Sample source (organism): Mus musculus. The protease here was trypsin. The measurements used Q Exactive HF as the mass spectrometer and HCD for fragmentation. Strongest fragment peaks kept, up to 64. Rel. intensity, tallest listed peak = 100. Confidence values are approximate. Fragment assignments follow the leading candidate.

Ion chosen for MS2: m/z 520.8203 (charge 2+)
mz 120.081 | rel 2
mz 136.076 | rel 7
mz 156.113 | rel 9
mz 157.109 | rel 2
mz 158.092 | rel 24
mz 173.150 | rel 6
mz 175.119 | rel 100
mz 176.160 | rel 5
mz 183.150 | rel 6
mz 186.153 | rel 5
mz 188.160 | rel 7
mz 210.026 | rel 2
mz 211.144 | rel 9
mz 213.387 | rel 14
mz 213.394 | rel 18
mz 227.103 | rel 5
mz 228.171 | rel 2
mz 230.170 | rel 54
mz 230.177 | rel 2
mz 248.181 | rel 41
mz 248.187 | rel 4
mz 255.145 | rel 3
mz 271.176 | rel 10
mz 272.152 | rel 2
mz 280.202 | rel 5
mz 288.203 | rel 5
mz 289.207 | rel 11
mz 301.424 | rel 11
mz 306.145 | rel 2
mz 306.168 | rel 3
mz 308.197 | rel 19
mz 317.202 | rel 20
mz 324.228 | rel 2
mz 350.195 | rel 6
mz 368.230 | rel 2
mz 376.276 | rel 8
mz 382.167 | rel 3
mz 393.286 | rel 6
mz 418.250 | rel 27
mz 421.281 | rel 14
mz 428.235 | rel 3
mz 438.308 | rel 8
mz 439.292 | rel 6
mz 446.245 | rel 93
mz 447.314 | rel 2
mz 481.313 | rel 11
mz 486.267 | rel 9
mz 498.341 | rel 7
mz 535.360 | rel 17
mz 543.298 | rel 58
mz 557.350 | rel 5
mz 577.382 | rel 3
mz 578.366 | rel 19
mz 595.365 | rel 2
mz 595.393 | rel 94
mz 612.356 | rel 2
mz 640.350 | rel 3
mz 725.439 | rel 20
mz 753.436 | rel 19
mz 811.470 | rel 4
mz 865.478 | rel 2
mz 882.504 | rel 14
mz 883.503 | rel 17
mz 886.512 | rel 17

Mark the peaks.
y1 +R	175.119
y2 +L	288.203
y4 +PL	498.341
y5 +P	595.393
b1 +[TMT6plex]-S	317.202
b2 +E	446.245
b3 +P	543.298
b4 +P	640.350
b5 +L	753.436
y1-H2O	157.109
y1-NH3	158.092
y2-NH3	271.176
y4-NH3	481.313
y5-NH3	578.366
b2-H2O	428.235
a1	289.207
a2	418.250
a4	612.356
a5	725.439
PL-CO internal	183.150
PL internal	211.144
EP internal	227.103
PPL internal	308.197
PLL internal	324.228
PPLL internal	421.281
tag ion	230.170

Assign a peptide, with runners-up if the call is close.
{"[TMT6plex]-SEPPLLR": "99%"}

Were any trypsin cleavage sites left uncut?
No.

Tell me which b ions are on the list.
b1, b2, b3, b4 and b5.